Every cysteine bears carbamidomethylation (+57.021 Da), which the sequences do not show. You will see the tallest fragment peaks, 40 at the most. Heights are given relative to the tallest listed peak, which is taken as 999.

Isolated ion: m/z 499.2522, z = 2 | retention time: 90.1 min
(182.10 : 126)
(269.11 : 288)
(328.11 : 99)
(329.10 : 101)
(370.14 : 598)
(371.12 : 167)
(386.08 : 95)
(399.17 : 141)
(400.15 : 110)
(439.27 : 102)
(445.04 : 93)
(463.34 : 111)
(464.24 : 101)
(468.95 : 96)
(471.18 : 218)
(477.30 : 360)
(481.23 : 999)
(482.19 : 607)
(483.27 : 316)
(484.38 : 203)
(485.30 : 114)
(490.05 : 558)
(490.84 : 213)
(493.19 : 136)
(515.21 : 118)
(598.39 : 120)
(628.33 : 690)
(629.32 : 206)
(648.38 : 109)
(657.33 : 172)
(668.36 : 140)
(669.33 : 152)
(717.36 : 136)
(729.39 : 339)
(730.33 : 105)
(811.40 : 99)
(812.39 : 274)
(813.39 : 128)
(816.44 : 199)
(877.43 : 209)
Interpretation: NLTWITSY (almost certain)
Mods: none | Elemental formula: C47H68N10O14 | Calculated monoisotopic mass: 996.4916 Da | Mass error: -1.8 ppm | Share of listed intensity explained: 43% | Bonds covered: 5 of 7 | Protein's organism: Escherichia coli | Neutral mass: 996.490 Da | Termini: one end was not made by the enzyme
Annotation: 182.10 -> y1, 269.11 -> y2, 370.14 -> y3, 483.27 -> y4, 669.33 -> y5, 329.10 -> b3, 515.21 -> b4, 628.33 -> b5, 729.39 -> b6, 816.44 -> b7, 490.05 -> p-H2O++, 371.12 -> y3 isotope, 629.32 -> b5 isotope, 730.33 -> b6 isotope

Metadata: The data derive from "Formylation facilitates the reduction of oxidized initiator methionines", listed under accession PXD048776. Organism: Escherichia coli. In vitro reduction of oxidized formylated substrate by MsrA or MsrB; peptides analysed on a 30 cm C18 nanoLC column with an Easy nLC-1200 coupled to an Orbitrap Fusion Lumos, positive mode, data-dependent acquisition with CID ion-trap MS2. Recorded for this sample: method: C18 nanoLC, Orbitrap Fusion Lumos, positive mode, DDA CID. The sample was digested using trypsin. Which fragmentation method? CID. Expect fragment mass errors of up to 0.5 m/z.